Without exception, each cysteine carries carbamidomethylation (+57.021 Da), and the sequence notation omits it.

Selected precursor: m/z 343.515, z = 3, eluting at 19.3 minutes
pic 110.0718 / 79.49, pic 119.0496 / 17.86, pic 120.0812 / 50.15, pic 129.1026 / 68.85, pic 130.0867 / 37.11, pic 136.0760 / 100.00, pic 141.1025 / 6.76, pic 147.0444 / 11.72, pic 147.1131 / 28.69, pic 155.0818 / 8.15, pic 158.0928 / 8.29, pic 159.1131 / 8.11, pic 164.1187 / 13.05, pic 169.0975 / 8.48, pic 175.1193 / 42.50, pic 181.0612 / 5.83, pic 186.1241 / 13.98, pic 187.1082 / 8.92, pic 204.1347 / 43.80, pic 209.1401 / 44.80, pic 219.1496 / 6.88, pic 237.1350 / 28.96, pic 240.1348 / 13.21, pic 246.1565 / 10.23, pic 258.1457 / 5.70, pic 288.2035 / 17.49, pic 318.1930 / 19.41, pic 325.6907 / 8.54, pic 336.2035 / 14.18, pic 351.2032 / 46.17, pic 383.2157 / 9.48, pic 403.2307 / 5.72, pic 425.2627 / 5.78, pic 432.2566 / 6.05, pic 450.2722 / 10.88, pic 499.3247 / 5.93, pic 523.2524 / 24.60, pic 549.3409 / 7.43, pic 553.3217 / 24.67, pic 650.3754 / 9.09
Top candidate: SQYPGLHAR, almost certain, 99%
PTMs: none
Elemental formula: C45H69N15O13
Theoretical neutral mass: 1027.5199 Da
Bonds covered: 5 of 8
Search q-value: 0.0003
Observed mass: 1027.523 Da
What each peak is: y1 +R = 175.12, y2 +A = 246.16, y3 +H = 383.22, y5 +GL = 553.32, y6 +P = 650.38, y6^2+ = 325.69, y1-17 = 158.09, imm H = 110.07, imm Y = 136.08

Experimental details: The origin of the sample is Mus musculus. Peptides were generated by digestion with trypsin. MS2 spectra: HCD, acquired on Q Exactive HF.